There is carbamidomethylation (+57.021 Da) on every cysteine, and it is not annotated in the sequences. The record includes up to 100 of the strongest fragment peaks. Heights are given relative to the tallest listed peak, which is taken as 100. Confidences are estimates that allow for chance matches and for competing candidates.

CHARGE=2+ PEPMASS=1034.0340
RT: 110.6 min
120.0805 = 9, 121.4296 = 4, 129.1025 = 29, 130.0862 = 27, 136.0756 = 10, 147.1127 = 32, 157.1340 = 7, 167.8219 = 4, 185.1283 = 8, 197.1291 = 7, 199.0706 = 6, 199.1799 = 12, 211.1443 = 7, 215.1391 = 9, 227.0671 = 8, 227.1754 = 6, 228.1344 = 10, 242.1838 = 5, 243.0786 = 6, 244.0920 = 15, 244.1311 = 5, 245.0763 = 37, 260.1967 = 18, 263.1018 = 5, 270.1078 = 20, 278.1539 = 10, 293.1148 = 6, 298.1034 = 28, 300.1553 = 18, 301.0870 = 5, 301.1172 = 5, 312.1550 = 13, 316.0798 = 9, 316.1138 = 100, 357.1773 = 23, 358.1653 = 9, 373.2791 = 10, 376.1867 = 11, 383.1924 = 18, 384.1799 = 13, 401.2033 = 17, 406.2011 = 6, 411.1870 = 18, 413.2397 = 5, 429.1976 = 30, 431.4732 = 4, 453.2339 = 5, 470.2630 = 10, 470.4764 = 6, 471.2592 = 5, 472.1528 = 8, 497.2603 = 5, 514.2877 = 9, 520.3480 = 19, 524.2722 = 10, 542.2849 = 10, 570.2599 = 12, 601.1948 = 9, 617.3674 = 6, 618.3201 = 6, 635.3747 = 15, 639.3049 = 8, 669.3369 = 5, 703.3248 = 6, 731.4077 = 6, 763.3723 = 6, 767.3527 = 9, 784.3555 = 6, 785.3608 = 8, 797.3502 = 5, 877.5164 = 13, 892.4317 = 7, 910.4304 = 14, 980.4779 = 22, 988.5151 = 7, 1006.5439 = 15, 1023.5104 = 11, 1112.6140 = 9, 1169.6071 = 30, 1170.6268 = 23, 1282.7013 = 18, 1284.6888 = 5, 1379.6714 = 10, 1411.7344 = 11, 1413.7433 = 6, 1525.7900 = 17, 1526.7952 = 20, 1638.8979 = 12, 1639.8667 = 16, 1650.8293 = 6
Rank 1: EDALLNEIYENKDFLIK (99%)
PTMs: none
Mass error: -1.8 ppm
Order not shown by the fragments: E1-D2, N11-K12
Interpreted peaks:
120.0805: immonium F
129.1025: y_1-H2O
130.0862: y_1-NH3
136.0756: immonium Y
147.1127: y_1
157.1340: int. AL-CO
185.1283: int. AL
199.1799: int. LL-CO
227.0671: b_2-H2O
227.1754: int. LL
228.1344: int. LN
242.1838: y_2-H2O
244.0920: int. NE
244.1311: int. KD
245.0763: b_2
260.1967: y_2
263.1018: int. DF
293.1148: int. YE
298.1034: b_3-H2O
300.1553: int. DAL
316.1138: b_3
357.1773: int. LNE
373.2791: y_3
376.1867: int. DFL
401.2033: a_4
411.1870: b_4-H2O
413.2397: int. DALL
429.1976: b_4
470.2630: int. LLNE
514.2877: a_5
520.3480: y_4
524.2722: b_5-H2O
542.2849: b_5
617.3674: y_5-H2O
635.3747: y_5
639.3049: b_6-NH3
767.3527: b_7-H2O
785.3608: b_7
877.5164: y_7
1006.5439: y_8
1169.6071: y_9
1282.7013: y_10
1411.7344: y_11
1525.7900: y_12
1526.7952: y_12 iso1

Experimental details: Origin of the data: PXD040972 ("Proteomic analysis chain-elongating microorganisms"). Sample conditions: organism: Clostridium kluyveri-dominated enrichment culture; material: cell pellet; medium: mineral medium. Digest: trypsin. Mass spectrometer: Q Exactive. Fragmentation method: HCD.